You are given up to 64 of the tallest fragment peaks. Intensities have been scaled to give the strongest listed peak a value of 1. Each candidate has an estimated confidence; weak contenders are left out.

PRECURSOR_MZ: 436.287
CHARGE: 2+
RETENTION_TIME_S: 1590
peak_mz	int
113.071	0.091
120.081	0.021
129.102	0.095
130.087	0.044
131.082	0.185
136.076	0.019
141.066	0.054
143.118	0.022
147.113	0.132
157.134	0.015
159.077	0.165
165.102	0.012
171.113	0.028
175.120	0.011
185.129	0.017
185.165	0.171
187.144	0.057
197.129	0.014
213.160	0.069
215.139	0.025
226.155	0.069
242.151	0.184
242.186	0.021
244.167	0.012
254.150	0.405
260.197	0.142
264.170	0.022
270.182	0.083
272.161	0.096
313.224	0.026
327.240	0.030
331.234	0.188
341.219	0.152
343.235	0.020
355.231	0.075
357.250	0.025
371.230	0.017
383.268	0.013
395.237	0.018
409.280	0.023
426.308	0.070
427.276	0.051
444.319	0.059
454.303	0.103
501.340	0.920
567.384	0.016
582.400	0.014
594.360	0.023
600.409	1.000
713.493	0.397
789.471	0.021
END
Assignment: GTIVGIALK
Assignment confidence: 99%
Bonds covered: 7 of 8 | From protein: S-layer protein (slp, Q6M088) | Taxon: Methanococcus maripaludis | Observed mass: 870.559 Da | Residues whose order the peaks leave open: G1-T2
Assigned peaks:
y1-H2O: 129.10
y1-NH3: 130.09
a2: 131.08
b2-H2O: 141.07
internal GI-CO: 143.12
y1: 147.11
internal IA-CO: 157.13
b2: 159.08
internal GI: 171.11
internal IA: 185.13
internal IV-CO: 185.17
internal TI-CO: 187.14
internal TI-H2O: 197.13
internal IV: 213.16
internal TI: 215.14
internal GIA: 242.15
y2-H2O: 242.19
a3: 244.17
b3-H2O: 254.15
y2: 260.20
internal IVG: 270.18
b3: 272.16
y3-H2O: 313.22
y3: 331.23
internal VGIA: 341.22
a4: 343.24
y7²⁺: 357.25
b4: 371.23
internal IVGI: 383.27
y4-H2O: 426.31
precursor-H2O²⁺: 427.28
y4: 444.32
y5: 501.34
b7-H2O: 594.36
y6: 600.41
y7: 713.49

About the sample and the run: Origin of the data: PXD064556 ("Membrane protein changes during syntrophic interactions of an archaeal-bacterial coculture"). The study's record names Nitratidesulfovibrio vulgaris str. Hildenborough and Methanococcus maripaludis S2. Recorded for this sample: treatment: monoculture; material: whole cells; medium: CCMA medium, anaerobic, 37 °C; time: stationary phase. Proteolysis: trypsin. Fragmentation: HCD; instrument: Orbitrap Exploris 480.